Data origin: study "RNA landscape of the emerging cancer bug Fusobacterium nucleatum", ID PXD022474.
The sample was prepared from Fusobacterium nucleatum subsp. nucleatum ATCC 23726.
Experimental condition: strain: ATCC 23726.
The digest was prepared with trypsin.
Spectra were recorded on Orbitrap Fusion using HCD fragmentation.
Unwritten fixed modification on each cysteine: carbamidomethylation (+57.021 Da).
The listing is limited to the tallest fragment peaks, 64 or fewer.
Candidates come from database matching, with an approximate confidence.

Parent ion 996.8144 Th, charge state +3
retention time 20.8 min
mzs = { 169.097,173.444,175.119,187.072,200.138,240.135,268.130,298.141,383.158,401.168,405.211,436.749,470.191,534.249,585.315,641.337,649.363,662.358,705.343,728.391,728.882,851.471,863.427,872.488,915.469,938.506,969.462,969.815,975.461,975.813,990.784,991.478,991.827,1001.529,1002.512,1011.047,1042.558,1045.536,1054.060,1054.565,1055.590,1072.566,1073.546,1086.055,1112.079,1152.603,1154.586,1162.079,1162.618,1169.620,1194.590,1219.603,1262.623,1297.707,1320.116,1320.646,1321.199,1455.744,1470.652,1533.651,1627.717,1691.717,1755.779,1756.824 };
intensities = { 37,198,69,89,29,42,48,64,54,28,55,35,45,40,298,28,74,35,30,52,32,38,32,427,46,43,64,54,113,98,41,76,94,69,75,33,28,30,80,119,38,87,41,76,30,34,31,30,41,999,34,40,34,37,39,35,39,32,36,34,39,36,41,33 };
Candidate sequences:
#1 EGVDSNTDSPIRM[+15.9949]DSAKPAEPLKETER, probability 99%
Molecular formula: C122H202N36O49S; Theoretical neutral mass: 2987.4142 Da; Explained intensity: 65%; Cleavages seen: 14 of 26; Measured neutral mass: 2987.421 Da; Order not fixed by the main ion series: E1-G2, V3-D4, S5-D8, P10-D14, S15-A16, P21-L22, T25-E26
Interpreted peaks: 1169.620 (y(10)+), 872.488 (y(7)+), 585.315 (y(10)++), 1054.565 (y(9)-H2O+), 187.072 (b(2)+), 1072.566 (y(9)+), 1054.060 (y(19)-CH4SO++), 1086.055 (y(19)++), 649.363 (y(11)++), 175.119 (y(1)+), 1001.529 (y(8)+), 298.141 (internal PAE), 405.211 (y(3)+), 383.158 (b(4)-H2O+), 728.391 (y(13)++), 268.130 (b(3)-H2O+), 470.191 (b(5)-H2O+), 534.249 (y(4)+), 1219.603 (b(23)-NH3++), 1627.717 (b(16)-CH4SO+), 169.097 (internal PA), 1297.707 (y(11)+), 1691.717 (b(16)+), 662.358 (y(5)+), 436.749 (y(7)++), 1533.651 (b(14)+), 1152.603 (y(10)-NH3+), 200.138 (internal AK), 401.168 (b(4)+), 1042.558 (y(18)++)